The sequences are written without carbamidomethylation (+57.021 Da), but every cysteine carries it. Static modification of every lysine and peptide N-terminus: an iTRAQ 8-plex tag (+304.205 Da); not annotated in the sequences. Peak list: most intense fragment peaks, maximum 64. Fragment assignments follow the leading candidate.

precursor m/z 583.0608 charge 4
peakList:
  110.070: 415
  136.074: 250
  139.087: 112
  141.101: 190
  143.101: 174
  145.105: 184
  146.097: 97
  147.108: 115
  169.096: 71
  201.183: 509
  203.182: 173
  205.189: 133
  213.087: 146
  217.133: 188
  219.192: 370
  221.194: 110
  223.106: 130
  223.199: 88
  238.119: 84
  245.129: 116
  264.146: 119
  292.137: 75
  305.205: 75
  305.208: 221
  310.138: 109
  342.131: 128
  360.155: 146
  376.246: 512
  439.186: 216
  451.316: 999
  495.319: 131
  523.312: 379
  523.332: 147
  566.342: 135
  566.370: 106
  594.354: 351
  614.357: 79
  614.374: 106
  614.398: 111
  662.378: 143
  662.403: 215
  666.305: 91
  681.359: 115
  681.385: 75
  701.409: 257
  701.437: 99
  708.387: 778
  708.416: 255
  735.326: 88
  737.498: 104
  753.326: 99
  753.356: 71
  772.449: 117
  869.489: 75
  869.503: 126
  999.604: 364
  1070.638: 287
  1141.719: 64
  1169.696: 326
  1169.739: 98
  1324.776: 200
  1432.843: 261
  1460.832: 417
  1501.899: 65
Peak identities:
451.316: y1 +K
614.374: y2 +Y
701.409: y3 +S
772.449: y4 +A
869.503: y5 +P
376.246: b1 +A
523.312: b2 +F
594.354: b3 +A
708.387: b4 +N
495.319: a2
566.370: a3
310.138: int(PPD)
666.305: int(PPDELN)
136.074: imm Y
305.208: intact tag
Call: AFANPPDELNSPASYK
Conf.: confident, 99%
Other candidates: none in contention
Calculated monoisotopic mass: 2328.2211 Da; Precursor mass error: -3.0 ppm; Bond coverage: 9 of 15; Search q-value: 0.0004

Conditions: The sample derives from Arachis hypogaea. Conditions of this sample: run type: fraction series; material: shell; extract: high-pH reversed-phase peptide fraction; itraq channels: mixed treatment conditions. Proteins were subjected to digestion with trypsin. The mass spectrometer used for acquisition was TripleTOF 5600.